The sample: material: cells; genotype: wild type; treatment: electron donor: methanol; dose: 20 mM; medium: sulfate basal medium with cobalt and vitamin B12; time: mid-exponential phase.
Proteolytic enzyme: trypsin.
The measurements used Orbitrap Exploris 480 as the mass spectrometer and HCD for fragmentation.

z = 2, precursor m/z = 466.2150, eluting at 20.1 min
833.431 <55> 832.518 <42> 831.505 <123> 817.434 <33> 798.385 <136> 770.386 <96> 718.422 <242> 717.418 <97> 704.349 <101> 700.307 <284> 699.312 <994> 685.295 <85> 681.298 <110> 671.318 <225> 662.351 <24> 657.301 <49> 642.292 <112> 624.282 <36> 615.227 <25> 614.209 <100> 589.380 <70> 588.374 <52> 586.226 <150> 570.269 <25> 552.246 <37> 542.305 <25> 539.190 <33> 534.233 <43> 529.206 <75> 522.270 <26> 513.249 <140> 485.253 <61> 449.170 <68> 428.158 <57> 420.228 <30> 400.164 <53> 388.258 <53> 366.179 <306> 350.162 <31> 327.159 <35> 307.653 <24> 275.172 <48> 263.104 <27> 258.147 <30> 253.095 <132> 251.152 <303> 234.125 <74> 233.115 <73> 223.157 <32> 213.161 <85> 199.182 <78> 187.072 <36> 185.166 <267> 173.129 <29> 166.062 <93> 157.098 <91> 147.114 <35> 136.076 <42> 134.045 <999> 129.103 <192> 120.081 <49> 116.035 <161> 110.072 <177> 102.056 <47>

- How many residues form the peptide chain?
  Its length is 8 residues.

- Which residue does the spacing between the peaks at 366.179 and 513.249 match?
  Gap of 147.070 observed, consistent with residue mass 147.068 for phenylalanine (F).

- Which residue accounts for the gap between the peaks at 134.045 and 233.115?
  Observed 99.070, residue mass 99.068, matched to valine (V).

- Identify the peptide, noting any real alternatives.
  IHDFEGVD 99%

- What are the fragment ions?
  y1 at 134.045; y2 at 233.115; b2 at 251.152; b3 at 366.179; b4 at 513.249; b5 at 642.292; b6 at 699.312; b6^2+ at 350.162; b7 at 798.385; y1-18 at 116.035; b5-18 at 624.282; b6-18 at 681.298; a2 at 223.157; a4 at 485.253; a6 at 671.318; a7 at 770.386; internal-GV-28 at 129.103; internal-GV at 157.098; internal-EG at 187.072; internal-HD at 253.095; internal-DF at 263.104; internal-HDF at 400.164; internal-DFEG at 449.170; internal-HDFE at 529.206; immonium E at 102.056; immonium H at 110.072; immonium F at 120.081

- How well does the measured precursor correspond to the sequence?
  Compared with the calculated m/z (466.2114), the error amounts to +7.7 ppm.

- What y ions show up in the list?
  y1 and y2.

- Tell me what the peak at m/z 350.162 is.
  The peak at m/z 350.162 is assigned to b6^2+, which represents the first 6 residues (IHDFEG), charge 2+.